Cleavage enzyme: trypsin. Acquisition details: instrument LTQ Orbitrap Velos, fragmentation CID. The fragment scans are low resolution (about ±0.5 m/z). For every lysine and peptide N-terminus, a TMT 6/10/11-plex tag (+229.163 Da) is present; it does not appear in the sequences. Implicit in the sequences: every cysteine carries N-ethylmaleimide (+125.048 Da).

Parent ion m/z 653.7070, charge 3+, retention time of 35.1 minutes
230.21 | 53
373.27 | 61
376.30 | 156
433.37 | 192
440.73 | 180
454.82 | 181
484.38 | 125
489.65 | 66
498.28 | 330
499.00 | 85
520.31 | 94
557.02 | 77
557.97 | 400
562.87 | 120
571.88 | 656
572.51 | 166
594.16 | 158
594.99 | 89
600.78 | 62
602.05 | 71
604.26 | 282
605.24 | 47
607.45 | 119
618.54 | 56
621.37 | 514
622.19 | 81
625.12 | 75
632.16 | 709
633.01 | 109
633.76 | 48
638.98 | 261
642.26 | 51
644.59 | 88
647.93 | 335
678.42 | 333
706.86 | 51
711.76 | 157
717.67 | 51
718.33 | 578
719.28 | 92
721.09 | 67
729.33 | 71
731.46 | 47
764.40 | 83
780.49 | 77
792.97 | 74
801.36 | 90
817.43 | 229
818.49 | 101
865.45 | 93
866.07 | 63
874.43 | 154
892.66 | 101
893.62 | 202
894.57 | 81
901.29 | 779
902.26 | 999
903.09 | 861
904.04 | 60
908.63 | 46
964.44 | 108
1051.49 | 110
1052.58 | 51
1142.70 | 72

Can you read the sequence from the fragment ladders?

The precursor, m/z 653.7070 with charge state 3+, has neutral mass 1958.099 Da.

y ladder from the C-terminus, baseline water + proton = 19.018:
y1 376.30: +357.28 = K(+229.16)
y2 604.26: +227.96 = C(+125.05)
y3 718.33: +114.07 = N
y4 817.43: +99.10 = V
y5 964.44: +147.01 = F
y6 1051.49: +87.05 = S
Whole peptide (MH+) minus the last y ion: 907.62 = a gap, left open

With a proton (1.007) as the starting point, the b ladder from the N-terminus reads:
b? 908.63: +907.62 = a gap, left open
b? 1142.70: +234.07 = maybe A + Y, or F + S, or H + P, or M(+15.99) + S; order not shown

The steps fix [907.62 Da]SFVNCK, where a mass stands for residues that they leave open.

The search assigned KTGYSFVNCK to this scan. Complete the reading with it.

[TMT6plex]-K[TMT6plex]TGY accounts for the 907.62 gap (calc. 907.553).
Whole peptide: calculated 1958.090 Da, measured 1958.099.

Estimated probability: 0.99
Fragment matches: 376.30 y1 +K | 604.26 y2 +C | 718.33 y3 +N | 817.43 y4 +V | 964.44 y5 +F | 1051.49 y6 +S | 373.27 b3(2+) +KTG | 908.63 b4 +Y | 454.82 b4(2+) | 498.28 b5(2+) +S | 1142.70 b6 +F | 571.88 b6(2+) | 621.37 b7(2+) +V | 678.42 b8(2+) +N | 562.87 b6-H2O(2+) | 647.93 parent-H2O(3+) | 605.24 y2 13C | 719.28 y3 13C | 818.49 y4 13C | 1052.58 y6 13C